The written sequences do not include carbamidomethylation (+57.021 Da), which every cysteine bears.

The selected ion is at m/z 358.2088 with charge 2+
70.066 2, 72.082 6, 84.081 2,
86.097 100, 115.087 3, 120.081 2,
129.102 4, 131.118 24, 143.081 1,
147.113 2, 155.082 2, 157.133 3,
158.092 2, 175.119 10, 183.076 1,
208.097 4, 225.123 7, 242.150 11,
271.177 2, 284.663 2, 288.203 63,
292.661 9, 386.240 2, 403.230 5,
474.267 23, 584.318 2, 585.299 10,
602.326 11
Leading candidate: LAGADIR (medium, 75%); LQANAAK (very low, 15%); IQAANAK (very low, 5%)
Neutral mass: 714.403 Da
Fragment annotation, assuming the first:
86.097: immonium L/I
157.133: a2
158.092: y1-NH3
175.119: y1
242.150: b3
271.177: y2-NH3
288.203: y2
292.661: y6-H2O++
403.230: y3
474.267: y4
584.318: y6-H2O
585.299: y6-NH3
602.326: y6

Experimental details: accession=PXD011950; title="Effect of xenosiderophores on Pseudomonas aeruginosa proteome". Sample from Pseudomonas aeruginosa PAO1. Sample details: strain: PAO1; material: cell lysate; medium: iron-starvation medium. The peptides result from digestion with trypsin. Spectrometer: Q Exactive.